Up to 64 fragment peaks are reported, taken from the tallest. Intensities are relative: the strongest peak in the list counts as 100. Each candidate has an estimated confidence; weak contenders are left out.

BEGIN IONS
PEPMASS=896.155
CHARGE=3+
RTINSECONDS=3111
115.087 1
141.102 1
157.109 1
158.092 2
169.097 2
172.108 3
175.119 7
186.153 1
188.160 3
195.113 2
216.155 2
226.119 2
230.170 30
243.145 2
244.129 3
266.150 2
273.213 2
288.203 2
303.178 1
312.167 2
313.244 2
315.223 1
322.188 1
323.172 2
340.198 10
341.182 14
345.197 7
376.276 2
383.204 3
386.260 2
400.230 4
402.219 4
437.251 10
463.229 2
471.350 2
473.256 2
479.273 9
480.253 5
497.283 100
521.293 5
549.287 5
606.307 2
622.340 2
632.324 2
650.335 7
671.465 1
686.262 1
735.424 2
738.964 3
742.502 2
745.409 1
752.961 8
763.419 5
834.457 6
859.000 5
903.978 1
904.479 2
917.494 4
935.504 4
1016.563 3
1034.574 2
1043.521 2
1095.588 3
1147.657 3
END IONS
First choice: [+229.1629]-DGFTLATVLK[+229.1629]PDEGTADPPAGR - secure, 99%
Mods: a TMT 6/10/11-plex tag on the N-terminus and a TMT 6/10/11-plex tag on K10
Molecular formula: C113[13C]8H194N28[15N]2O38
Theoretical neutral mass: 2685.4379 Da
Organism: Mus musculus
Precursor neutral mass: 2685.443 Da
Fragment ions: y1 (175.119); y3 (303.178); y4 (400.230); y5 (497.283); b1 (345.197); b2 (402.219); b3 (549.287); b4 (650.335); b5 (763.419); b6 (834.457); b7 (935.504); b8 (1034.574); b9 (1147.657); b10^2 (752.961); b12^2 (859.000); b17^2 (1095.588); y1-18 (157.109); y1-17 (158.092); y4-17 (383.204); y5-17 (480.253); b4-18 (632.324); b5-18 (745.409); b7-18 (917.494); b8-18 (1016.563); a3 (521.293); a4 (622.340); a5 (735.424); internal-PA-28 (141.102); internal-PA (169.097); internal-PP (195.113); internal-PAG (226.119); internal-PPA (266.150); internal-PPAG (323.172); internal-LK[+229.1629] (471.350); internal-TVLK[+229.1629] (671.465); tag ion (230.170)

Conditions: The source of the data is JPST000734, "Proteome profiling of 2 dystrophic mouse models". Sample from Mus musculus. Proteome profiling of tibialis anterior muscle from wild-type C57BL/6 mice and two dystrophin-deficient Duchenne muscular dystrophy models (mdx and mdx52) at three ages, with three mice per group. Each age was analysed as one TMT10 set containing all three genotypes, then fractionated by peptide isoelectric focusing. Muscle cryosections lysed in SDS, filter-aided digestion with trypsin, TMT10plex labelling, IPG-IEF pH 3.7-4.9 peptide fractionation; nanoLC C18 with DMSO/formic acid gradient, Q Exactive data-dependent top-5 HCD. Sample conditions: strain: C57BL/6 background; material: tibialis anterior muscle; health: mixed: healthy and Duchenne muscular dystrophy models; multiplexed genotypes: wild type, mdx, mdx52 (3 mice each); fraction: IEF fraction 24. Proteins were subjected to digestion with trypsin. MS instrument: Q Exactive | fragmentation: HCD.